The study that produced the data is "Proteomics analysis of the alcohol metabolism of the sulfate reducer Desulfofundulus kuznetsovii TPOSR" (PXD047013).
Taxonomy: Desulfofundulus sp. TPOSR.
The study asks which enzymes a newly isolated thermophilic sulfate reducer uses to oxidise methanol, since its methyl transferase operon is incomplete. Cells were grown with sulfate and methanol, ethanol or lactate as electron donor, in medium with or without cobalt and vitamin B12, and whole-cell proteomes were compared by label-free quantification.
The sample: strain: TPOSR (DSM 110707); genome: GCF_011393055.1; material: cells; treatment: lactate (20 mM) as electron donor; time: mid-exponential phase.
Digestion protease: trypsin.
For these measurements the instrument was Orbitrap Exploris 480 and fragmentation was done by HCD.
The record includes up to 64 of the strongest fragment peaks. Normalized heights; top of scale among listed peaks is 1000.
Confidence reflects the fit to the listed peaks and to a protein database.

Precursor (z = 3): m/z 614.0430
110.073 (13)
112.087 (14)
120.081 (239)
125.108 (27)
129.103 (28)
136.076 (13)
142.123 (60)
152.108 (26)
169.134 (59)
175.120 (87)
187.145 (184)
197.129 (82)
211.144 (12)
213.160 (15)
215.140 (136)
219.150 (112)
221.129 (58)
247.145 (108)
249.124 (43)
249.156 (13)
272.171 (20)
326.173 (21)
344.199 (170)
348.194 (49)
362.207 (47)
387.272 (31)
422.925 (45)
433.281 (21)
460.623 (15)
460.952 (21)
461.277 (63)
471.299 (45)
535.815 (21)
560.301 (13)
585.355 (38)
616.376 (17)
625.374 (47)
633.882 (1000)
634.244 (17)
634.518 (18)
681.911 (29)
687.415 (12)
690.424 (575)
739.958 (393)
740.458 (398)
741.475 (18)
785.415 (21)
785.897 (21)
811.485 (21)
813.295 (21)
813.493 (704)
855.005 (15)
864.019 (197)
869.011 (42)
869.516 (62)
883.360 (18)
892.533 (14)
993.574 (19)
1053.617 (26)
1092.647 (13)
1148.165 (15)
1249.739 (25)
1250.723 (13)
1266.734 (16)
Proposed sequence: LTFVLPVEIGRVEIVR
Chance of being right: 0.99
Modified residues: none; Molecular formula: C86H146N22O22; Calculated monoisotopic mass: 1839.0982 Da; Bonds covered: 9 of 15
Peak annotations:
110.073 (13) [unassigned]
112.087 (14) [immonium R-NH3]
120.081 (239) [immonium F]
125.108 (27) [unassigned]
129.103 (28) [unassigned]
136.076 (13) [unassigned]
142.123 (60) [unassigned]
152.108 (26) [unassigned]
169.134 (59) [unassigned]
175.120 (87) [y1]
187.145 (184) [a2]
197.129 (82) [b2-H2O]
211.144 (12) [internal LP]
213.160 (15) [internal VL]
215.140 (136) [b2]
219.150 (112) [internal FV-CO]
221.129 (58) [internal TF-CO]
247.145 (108) [internal FV]
249.124 (43) [internal TF]
249.156 (13) [unassigned]
272.171 (20) [unassigned]
326.173 (21) [internal PVE]
344.199 (170) [b3-H2O]
348.194 (49) [internal TFV]
362.207 (47) [b3]
387.272 (31) [y3]
422.925 (45) [unassigned]
433.281 (21) [a4]
460.623 (15) [unassigned]
460.952 (21) [unassigned]
461.277 (63) [b4]
471.299 (45) [y8++]
535.815 (21) [unassigned]
560.301 (13) [unassigned]
585.355 (38) [y10++]
616.376 (17) [unassigned]
625.374 (47) [y11-NH3++]
633.882 (1000) [y11++]
634.244 (17) [unassigned]
634.518 (18) [unassigned]
681.911 (29) [y12-NH3++]
687.415 (12) [unassigned]
690.424 (575) [y12++]
739.958 (393) [y13++]
740.458 (398) [y13++ isotope]
741.475 (18) [unassigned]
785.415 (21) [unassigned]
785.897 (21) [unassigned]
811.485 (21) [y7-NH3]
813.295 (21) [unassigned]
813.493 (704) [y14++]
855.005 (15) [y15-H2O++]
864.019 (197) [y15++]
869.011 (42) [unassigned]
869.516 (62) [unassigned]
883.360 (18) [unassigned]
892.533 (14) [unassigned]
993.574 (19) [unassigned]
1053.617 (26) [y9-NH3]
1092.647 (13) [unassigned]
1148.165 (15) [unassigned]
1249.739 (25) [y11-NH3]
1250.723 (13) [unassigned]
1266.734 (16) [unassigned]